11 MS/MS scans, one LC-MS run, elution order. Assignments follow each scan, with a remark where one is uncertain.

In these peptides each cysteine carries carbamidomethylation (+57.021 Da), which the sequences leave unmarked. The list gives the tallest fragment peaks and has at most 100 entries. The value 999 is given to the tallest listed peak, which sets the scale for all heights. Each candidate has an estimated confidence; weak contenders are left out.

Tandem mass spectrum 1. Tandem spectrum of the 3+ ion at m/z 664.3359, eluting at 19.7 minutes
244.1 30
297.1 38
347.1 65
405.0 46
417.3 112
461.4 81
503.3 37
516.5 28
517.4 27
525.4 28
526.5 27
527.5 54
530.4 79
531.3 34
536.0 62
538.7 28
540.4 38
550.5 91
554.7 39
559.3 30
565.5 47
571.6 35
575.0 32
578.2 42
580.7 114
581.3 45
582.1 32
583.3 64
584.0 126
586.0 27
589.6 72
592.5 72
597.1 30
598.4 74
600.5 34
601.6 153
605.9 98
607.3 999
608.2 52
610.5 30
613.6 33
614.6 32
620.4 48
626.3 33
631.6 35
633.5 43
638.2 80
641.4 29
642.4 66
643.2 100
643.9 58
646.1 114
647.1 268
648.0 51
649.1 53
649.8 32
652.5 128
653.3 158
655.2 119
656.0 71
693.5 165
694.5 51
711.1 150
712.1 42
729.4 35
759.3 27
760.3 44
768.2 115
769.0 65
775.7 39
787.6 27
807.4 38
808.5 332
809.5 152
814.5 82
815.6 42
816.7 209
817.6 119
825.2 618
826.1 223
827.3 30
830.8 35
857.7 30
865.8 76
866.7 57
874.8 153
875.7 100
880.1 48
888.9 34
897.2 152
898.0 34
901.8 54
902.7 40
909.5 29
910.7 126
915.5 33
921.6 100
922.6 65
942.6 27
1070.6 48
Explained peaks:
417.3 y3 +KNR
530.4 y4 +L
693.5 y5 +Y
808.5 y6 +D
921.6 y7 +I
461.4 y7++
647.1 y10++ +DQQ
711.1 y11++ +K
825.2 y13++ +NN[+0.9840]
874.8 y14++ +V
910.7 y15++ +A
607.3 y15+++
814.5 b8
942.6 b9 +Q
1070.6 b10 +Q
816.7 y13-H2O++
531.3 y4 isotope
694.5 y5 isotope
809.5 y6 isotope
815.6 b8 isotope
922.6 y7 isotope
Assignment: GNAVNN[+0.9840]KDQQIDYLKNR (prob. 50%); else GNAVN[+0.9840]NKDQQIDYLKNR (prob. 25%); else GNAVNNKDQ[+0.9840]QIDYLKNR (prob. 10%); else GN[+0.9840]AVNNKDQQIDYLKNR (prob. 5%)
Too few site-determining ions to place the modification firmly.
Source protein: Uncharacterized protein YfjT (yfjT, O35041)
Observed mass: 1989.986 Da

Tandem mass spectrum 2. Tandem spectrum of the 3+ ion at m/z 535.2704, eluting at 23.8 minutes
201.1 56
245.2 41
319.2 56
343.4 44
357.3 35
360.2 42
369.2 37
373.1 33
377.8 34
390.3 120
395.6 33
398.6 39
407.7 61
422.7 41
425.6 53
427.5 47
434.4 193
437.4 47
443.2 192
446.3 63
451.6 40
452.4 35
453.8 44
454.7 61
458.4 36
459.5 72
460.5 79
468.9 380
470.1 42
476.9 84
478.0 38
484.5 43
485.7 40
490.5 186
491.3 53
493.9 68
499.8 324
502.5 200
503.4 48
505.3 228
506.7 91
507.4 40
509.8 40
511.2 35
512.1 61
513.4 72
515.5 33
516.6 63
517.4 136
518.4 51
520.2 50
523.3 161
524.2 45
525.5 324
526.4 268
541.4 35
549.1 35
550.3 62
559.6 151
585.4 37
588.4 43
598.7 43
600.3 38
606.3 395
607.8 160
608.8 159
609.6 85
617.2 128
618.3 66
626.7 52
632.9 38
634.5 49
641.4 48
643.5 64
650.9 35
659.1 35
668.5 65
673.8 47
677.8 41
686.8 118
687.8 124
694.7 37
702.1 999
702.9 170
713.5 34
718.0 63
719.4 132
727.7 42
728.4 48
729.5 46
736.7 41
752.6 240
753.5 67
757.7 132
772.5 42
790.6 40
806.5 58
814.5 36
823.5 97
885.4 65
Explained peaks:
319.2 y3 +SGR
390.3 y4 +A
505.3 y5 +D
606.3 y6 +T
719.4 y7 +I
687.8 y13++
600.3 b5
713.5 b6 +L
814.5 b7 +T
885.4 b8 +A
443.2 b8++
499.8 b9++ +I
607.8 b11++ +TD
686.8 b13++ +AS
434.4 b8-H2O++
Assignment: NDKNQLTAITDASGR (prob. 99%)
Calculated mass: 1602.7962 Da
Precursor error: -4.2 ppm
Source protein: tRNA nuclease WapA (wapA, Q07833)
Observed mass: 1602.789 Da
Cleavage: one end was not made by the enzyme

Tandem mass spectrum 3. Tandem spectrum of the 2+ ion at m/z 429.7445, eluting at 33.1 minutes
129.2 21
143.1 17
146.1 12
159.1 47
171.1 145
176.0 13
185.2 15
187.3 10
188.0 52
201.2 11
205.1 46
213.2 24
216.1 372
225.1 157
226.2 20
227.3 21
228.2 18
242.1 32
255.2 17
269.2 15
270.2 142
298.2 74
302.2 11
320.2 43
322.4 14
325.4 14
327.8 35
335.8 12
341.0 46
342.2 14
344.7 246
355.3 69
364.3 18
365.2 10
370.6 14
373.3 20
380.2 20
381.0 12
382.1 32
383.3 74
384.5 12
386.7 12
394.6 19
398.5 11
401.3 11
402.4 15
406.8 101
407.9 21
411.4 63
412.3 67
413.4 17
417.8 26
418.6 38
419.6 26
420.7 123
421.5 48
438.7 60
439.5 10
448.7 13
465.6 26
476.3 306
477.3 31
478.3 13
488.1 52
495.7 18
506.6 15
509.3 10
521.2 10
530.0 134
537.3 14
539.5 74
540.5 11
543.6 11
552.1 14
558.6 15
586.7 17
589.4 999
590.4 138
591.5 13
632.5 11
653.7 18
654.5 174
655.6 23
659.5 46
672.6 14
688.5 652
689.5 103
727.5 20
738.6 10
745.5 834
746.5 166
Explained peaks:
205.1 y1 +W
320.2 y2 +D
476.3 y3 +R
589.4 y4 +I
688.5 y5 +V
344.7 y5++
745.5 y6 +G
373.3 y6++
171.1 b2 +IG
270.2 b3 +V
383.3 b4 +I
539.5 b5 +R
654.5 b6 +D
727.5 y6-H2O
420.7 prec-H2O++
159.1 immonium W
384.5 b4 isotope
477.3 y3 isotope
540.5 b5 isotope
590.4 y4 isotope
655.6 b6 isotope
689.5 y5 isotope
746.5 y6 isotope
Assignment: IGVIRDW (prob. 99%)
Calculated mass: 857.4759 Da
Precursor error: -1.7 ppm
Source protein: Small ribosomal subunit protein uS3 (rpsC, P21465)
Observed mass: 857.474 Da
Cleavage: one end was not made by the enzyme

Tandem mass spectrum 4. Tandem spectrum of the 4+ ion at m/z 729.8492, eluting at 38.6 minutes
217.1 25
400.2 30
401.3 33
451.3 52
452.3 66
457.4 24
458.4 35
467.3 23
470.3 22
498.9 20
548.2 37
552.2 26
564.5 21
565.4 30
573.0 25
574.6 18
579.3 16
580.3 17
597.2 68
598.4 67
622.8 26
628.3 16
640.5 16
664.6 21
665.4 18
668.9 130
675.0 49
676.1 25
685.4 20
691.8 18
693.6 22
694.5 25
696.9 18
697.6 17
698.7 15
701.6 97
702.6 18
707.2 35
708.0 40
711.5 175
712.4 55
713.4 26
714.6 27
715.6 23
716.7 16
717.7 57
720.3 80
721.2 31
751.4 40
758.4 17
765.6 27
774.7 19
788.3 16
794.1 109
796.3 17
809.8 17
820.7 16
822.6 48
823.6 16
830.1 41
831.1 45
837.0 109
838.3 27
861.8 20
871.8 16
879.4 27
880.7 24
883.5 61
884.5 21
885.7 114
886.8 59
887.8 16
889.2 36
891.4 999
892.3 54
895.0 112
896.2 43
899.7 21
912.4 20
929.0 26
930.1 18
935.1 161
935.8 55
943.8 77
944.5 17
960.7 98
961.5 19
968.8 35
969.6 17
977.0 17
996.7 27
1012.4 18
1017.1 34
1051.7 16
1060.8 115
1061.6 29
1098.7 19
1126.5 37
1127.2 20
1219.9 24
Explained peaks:
720.3 y6
883.5 y7 +Y
765.6 y12++
830.1 y13++ +E
1060.8 y17++
794.1 y19+++ +KM
837.0 y20+++ +E
891.4 y21+++ +Y
960.7 b15++
1017.1 b16++ +I
895.0 b21+++
935.1 y22+++ or y15-NH3++
721.2 y6 isotope
884.5 y7 isotope
Assignment: IMYEKMPHNLEEQFEIYTQKESK via the M+1 peak (prob. 40%); else IMYEKMPHNLEEQ[+0.9840]FEIYTQKESK (prob. 30%); else IMYEKMPHN[+0.9840]LEEQFEIYTQKESK (prob. 25%)
Either deamidation, or the instrument picked a heavier isotope.
Source protein: Pyruvate dehydrogenase E1 component subunit alpha (pdhA, P21881)
Observed mass: 2915.368 Da (M+1 peak)

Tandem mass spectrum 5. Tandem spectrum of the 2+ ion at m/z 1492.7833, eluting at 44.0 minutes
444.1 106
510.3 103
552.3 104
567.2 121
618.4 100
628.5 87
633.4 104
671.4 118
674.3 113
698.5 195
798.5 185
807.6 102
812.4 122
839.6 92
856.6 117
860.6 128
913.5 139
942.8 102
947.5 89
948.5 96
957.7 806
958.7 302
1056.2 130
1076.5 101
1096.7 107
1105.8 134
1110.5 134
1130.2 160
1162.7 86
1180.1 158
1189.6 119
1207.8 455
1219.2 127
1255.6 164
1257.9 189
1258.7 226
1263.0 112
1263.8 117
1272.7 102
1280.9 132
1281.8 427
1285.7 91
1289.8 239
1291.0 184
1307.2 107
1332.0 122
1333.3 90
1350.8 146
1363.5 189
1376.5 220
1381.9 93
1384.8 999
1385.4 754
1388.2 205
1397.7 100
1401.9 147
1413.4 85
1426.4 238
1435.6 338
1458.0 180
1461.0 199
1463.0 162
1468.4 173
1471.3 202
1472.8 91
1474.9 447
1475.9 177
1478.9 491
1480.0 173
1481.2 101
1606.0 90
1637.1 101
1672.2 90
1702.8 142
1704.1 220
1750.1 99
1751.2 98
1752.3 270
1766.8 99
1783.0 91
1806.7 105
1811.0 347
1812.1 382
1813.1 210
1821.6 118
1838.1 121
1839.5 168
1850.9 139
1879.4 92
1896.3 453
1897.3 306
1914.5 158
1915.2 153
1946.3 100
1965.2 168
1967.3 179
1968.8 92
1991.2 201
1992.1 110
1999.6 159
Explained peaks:
674.3 y6
860.6 y8 +GE
957.7 y9 +P
1280.9 y12 +PLL
1381.9 y13 +T
1478.9 y14 +P
1838.1 y18
1257.9 y26++
1289.8 b15
1702.8 b19
1263.8 y12-NH3
1461.0 y14-H2O
552.3 b6-H2O
856.6 b9-NH3
913.5 b10-NH3
1272.7 b15-NH3
1783.0 b20-NH3
958.7 y9 isotope
1480.0 y14 isotope
Assignment: NTPGVTGFVGSAGSGSKPTPLLPGEAETILK via the M+2 peak (prob. 85%); else N[+0.9840]TPGVTGFVGSAGSGSKPTPLLPGEAETILK via the M+1 peak (prob. 5%)
Either deamidation, or the instrument picked a heavier isotope.
Calculated mass: 2981.5710 Da
Source protein: Transcription termination/antitermination protein NusG (nusG, Q06795)
Observed mass: 2983.552 Da (M+2 peak)

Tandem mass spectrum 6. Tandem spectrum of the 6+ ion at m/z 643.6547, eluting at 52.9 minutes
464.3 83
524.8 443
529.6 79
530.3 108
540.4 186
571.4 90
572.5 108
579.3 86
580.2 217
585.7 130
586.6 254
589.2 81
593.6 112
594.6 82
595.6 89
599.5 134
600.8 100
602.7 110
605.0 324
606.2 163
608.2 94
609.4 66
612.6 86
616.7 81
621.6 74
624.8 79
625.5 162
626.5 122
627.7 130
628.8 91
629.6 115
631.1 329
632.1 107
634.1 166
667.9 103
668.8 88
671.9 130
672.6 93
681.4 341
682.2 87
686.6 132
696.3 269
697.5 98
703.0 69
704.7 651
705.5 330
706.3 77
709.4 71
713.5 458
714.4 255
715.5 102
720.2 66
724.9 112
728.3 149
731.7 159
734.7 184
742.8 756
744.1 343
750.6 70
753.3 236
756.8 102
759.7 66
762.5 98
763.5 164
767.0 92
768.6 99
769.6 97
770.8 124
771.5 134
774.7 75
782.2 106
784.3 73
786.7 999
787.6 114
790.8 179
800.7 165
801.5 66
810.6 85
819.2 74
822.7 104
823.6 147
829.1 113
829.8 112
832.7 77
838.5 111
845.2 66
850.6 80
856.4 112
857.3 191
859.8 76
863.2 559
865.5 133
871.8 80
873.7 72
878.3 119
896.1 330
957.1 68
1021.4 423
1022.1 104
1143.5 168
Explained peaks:
605.0 y9++
786.7 y12++ +YEA
863.2 y21+++
896.1 y22+++ +V
571.4 b6
586.6 b11++
686.6 b13++ +VT
744.1 b14++ +D
1021.4 b19++
681.4 b19+++
713.5 b20+++ +P
Assignment: LAESGIFKDPIVTDILKAEPFYEAEGYHQHFYK via the M+1 peak (prob. 75%); else LAESGIFKDPIVTDILKAEPFYEAEGYHQ[+0.9840]HFYK (prob. 5%)
Either deamidation, or the instrument picked a heavier isotope.
Source protein: Peptide methionine sulfoxide reductase MsrA (msrA, P54154)
Observed mass: 3855.885 Da (M+1 peak)

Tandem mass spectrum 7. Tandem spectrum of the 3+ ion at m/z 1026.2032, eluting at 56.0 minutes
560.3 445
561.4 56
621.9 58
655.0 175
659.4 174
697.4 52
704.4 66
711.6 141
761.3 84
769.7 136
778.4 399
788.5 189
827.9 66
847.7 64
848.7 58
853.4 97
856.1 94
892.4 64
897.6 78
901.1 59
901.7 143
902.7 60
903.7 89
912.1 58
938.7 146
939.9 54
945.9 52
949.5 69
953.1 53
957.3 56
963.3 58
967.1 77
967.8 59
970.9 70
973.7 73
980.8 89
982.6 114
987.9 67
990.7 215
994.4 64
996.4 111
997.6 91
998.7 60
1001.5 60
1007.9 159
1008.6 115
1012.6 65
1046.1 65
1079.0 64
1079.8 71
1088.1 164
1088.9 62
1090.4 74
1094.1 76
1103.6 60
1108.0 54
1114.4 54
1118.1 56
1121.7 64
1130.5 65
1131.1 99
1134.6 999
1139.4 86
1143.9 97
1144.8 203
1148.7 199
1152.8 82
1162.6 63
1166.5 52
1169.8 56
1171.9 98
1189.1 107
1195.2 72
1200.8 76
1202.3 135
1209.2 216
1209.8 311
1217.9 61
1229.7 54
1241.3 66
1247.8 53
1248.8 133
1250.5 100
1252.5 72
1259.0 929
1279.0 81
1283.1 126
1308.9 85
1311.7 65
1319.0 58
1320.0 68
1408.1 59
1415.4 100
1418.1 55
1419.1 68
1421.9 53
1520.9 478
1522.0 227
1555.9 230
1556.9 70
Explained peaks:
560.3 y5
659.4 y6 +V
788.5 y7 +E
1555.9 y14
778.4 y14++
1308.9 b12
655.0 b12++
1421.9 b13 +I
711.6 b13++
1520.9 b14 +V
761.3 b14++
938.7 b17++ +PEE
967.1 b18++ +G
1088.1 b20++ +IE
1144.8 b21++ +I
1209.2 b22++ +E
1259.0 b23++ +V
769.7 y14-H2O++
1162.6 b11-NH3
561.4 y5 isotope
1522.0 b14 isotope
1556.9 y14 isotope
Assignment: LVLNVGYSHPVEIVPEEGIEIEVPSQTK via the M+1 peak (prob. 90%)
Calculated mass: 3074.6176 Da
Source protein: Large ribosomal subunit protein uL6 (rplF, P46898)
Observed mass: 3075.588 Da (M+1 peak)

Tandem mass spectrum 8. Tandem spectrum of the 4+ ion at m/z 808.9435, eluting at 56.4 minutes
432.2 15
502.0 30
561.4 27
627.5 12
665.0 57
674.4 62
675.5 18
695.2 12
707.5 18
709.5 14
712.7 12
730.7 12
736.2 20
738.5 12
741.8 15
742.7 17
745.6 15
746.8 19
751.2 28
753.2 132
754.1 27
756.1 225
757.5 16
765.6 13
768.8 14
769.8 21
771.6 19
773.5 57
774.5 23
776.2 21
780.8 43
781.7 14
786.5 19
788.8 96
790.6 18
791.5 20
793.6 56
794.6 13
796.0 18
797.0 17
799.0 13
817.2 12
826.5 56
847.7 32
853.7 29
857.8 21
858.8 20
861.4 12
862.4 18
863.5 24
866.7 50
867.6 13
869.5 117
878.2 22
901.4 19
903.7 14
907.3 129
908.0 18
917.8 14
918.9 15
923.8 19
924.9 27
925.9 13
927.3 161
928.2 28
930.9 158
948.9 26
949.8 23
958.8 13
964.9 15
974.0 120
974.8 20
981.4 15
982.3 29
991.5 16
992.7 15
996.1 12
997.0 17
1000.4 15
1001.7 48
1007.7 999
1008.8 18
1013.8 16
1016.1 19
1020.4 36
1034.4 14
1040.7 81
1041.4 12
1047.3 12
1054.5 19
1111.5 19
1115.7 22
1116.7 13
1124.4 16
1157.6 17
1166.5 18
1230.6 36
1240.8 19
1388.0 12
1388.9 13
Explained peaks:
561.4 y5
674.4 y6 +L
773.5 y7 +V
502.0 y9++ +TK
753.2 y13++
866.7 y15++ +VK
788.8 y21+++
907.3 y24+++ +IEL
930.9 y25+++ +A
974.0 y26+++ +E
1007.7 y27+++ +T
1040.7 y28+++ +V
869.5 b8
751.2 b14++
1115.7 b20++
791.5 b15-H2O++
675.5 y6 isotope
774.5 y7 isotope
Assignment: IVTEAIELGAKDFIVKPFEETKVLEAVSR via the M+1 peak (prob. 40%)
Observed mass: 3231.745 Da (M+1 peak)

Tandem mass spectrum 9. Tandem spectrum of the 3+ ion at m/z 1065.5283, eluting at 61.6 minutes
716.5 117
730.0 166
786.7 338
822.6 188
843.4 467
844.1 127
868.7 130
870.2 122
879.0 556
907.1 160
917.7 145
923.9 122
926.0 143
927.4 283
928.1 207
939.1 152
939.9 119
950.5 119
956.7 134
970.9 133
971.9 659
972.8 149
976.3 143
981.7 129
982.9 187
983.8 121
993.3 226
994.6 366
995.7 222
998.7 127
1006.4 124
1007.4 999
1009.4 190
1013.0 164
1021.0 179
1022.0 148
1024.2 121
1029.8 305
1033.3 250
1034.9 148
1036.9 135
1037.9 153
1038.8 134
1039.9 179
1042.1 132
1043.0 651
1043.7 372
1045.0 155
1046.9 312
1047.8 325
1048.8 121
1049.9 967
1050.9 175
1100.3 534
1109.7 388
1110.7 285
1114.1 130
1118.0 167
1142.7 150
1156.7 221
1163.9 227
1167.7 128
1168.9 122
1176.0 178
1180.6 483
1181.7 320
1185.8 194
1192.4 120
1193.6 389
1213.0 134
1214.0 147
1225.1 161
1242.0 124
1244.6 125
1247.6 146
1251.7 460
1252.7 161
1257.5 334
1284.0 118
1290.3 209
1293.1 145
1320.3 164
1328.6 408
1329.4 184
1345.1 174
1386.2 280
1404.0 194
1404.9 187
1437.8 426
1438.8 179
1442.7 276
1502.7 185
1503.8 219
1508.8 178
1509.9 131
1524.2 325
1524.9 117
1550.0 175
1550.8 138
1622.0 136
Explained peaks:
994.6 y9
1109.7 y10 +D
1180.6 y11 +A
1251.7 y12 +A
1437.8 y14 +GE
1508.8 y15 +A
981.7 b8
843.4 b14++
879.0 b15++ +A
971.9 b17++ +GE
1193.6 b22++
1257.5 b23++ +Q
1328.6 b25++ +AA
1386.2 b26++ +D
1524.2 b28++ +LY
1007.4 y19++ or b18++
1043.0 y20++ or b19++
995.7 y9 isotope
1252.7 y12 isotope
1438.8 y14 isotope
1509.9 y15 isotope
Assignment: VKIREILEEAN[+0.9840]YIIAGEAADGEQAADLYK via the M+1 peak (prob. 90%)
Calculated mass: 3192.6190 Da
Source protein: Protein CcdB (ccdB, P45709)
Observed mass: 3193.563 Da (M+1 peak)

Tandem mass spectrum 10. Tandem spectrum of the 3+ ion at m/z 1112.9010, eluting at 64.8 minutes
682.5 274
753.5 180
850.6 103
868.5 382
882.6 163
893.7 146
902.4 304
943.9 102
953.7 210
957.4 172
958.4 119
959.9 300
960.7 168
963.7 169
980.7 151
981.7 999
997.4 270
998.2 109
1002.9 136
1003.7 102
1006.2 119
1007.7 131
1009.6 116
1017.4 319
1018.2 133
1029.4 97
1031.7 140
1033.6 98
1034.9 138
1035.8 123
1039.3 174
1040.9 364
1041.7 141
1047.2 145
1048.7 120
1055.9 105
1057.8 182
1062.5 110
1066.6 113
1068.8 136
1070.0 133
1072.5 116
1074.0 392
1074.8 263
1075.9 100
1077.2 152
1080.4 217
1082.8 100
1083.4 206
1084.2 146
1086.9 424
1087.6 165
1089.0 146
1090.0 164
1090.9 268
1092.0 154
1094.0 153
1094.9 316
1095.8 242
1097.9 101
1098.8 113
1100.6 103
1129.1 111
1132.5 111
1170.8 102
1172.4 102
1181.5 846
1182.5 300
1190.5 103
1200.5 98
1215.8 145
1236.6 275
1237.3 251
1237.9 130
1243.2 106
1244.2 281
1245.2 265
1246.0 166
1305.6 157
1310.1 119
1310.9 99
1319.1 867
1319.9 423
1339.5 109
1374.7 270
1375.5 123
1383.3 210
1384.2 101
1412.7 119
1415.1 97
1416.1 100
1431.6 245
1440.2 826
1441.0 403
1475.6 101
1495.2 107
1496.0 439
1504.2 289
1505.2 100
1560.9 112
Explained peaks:
1057.8 y9
1170.8 y10 +L
902.4 y15++
959.9 y16++ +D
1017.4 y17++ +D
1074.0 y18++ +I
1181.5 y20++ +SQ
1319.1 y22++ +FQ
1383.3 y23++ +Q
1440.2 y24++ +N
1560.9 y26++ +LQ
1040.9 y26+++
Assignment: NTLQNQFQSQIDDQ[+0.9840]IFDELLELAEKVKK via the M+1 peak (prob. 30%); else NTLQNQFQ[+0.9840]SQIDDQIFDELLELAEKVKK via the M+1 peak (prob. 20%); else NTLQNQ[+0.9840]FQSQIDDQIFDELLELAEKVKK via the M+1 peak (prob. 10%); else NTLQN[+0.9840]QFQSQIDDQIFDELLELAEKVKK via the M+1 peak (prob. 10%)
Observed mass: 3335.681 Da (M+1 peak)

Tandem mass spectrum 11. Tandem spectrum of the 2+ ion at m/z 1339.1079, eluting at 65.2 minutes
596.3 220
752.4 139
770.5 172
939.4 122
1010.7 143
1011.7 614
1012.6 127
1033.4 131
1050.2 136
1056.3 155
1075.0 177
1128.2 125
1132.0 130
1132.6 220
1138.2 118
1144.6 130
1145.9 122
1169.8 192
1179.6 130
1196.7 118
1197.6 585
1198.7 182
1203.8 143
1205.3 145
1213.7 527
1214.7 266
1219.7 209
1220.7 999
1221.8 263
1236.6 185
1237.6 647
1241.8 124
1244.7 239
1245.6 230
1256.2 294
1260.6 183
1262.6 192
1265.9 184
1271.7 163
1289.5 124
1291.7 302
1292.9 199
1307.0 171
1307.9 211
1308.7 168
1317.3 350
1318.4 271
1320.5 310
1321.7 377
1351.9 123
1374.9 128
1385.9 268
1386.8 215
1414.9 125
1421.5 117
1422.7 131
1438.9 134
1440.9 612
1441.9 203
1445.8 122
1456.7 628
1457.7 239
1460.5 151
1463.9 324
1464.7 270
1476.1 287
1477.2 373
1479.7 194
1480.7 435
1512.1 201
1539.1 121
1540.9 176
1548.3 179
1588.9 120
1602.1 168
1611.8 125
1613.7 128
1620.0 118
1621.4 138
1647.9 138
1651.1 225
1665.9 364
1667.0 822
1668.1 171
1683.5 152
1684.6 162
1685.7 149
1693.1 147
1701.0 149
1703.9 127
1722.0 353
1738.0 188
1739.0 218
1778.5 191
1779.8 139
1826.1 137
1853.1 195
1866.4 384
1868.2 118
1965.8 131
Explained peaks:
1237.6 y11
1308.7 y12 +A
1480.7 y14 +GD
1667.0 y15 +W
1779.8 y16 +L
1132.6 y20++
770.5 b6
1011.7 b8 +KL
1197.6 b9 +W
1440.9 b12 +GDA
1651.1 b14 +PL
1722.0 b15 +A
596.3 y5-NH3
939.4 y8-NH3
1220.7 y11-NH3
752.4 b6-H2O
1422.7 b12-H2O
1703.9 b15-H2O
1012.6 b8 isotope
1198.7 b9 isotope
1221.8 y11-NH3 isotope
1441.9 b12 isotope
1668.1 y15 isotope
Assignment: SYYNLEKLWGDAPLADLDFGM[+15.9949]NQ[+0.9840] (prob. 55%); else SYYNLEKLWGDAPLADLDFGM[+15.9949]N[+0.9840]Q (prob. 40%)
Too few site-determining ions to place the modification firmly.
Source protein: Ribosomal silencing factor RsfS (rsfS, P54457)
Observed mass: 2676.201 Da

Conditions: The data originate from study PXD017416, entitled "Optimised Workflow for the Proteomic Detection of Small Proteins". Sample source (organism): Bacillus subtilis subsp. subtilis str. 168. Proteins were proteolysed with trypsin. Fragmentation type: CID. The fragment scans are low resolution (about ±0.5 m/z).